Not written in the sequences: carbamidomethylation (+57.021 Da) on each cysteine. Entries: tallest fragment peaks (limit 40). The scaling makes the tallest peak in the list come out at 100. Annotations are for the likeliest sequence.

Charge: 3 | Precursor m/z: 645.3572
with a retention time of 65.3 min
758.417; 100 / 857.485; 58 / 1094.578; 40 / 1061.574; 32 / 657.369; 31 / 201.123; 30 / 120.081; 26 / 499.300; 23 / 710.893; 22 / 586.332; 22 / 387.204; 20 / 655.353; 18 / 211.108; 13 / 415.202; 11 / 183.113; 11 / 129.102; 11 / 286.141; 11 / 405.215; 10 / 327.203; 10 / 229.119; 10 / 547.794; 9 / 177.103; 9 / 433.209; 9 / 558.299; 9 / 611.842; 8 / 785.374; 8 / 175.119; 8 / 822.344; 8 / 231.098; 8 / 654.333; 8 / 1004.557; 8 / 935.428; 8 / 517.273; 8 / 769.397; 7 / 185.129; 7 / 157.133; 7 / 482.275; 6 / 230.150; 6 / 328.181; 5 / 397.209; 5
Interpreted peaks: 157.133 a_2, 175.119 y_1, 185.129 b_2, 397.209 b_4-H2O, 517.273 y_5, 547.794 y_10(2+), 611.842 y_11(2+), 654.333 y_6, 710.893 y_13(2+), 785.374 y_7, 1094.578 y_10
Proposed peptide: IATEVPTKPVIMHVEGGR
Match probability: 90%
Lower-ranked matches: none
Modifications: none | Mass error: +2.2 ppm | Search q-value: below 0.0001 | Protein match: Probable fatty acid synthase Fas (Fatty acid synthetase) (fas, P95029) | Protein positions: 553-570 | Organism: Mycobacterium tuberculosis | Observed mass: 1933.050 Da
Probably co-isolated: EVGFVTASPGAVR (2+), giving 229.119 b_2, 286.141 b_3, 433.209 b_4, 499.300 y_5, 586.332 y_6, 657.369 y_7, 758.417 y_8, 857.485 y_9, 1004.557 y_10, 1061.574 y_11

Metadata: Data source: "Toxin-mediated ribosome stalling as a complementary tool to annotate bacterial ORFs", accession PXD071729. The sample is from Mycobacterium tuberculosis H37Rv. Proteolytic enzyme: trypsin. The mass spectrometer was Orbitrap Eclipse.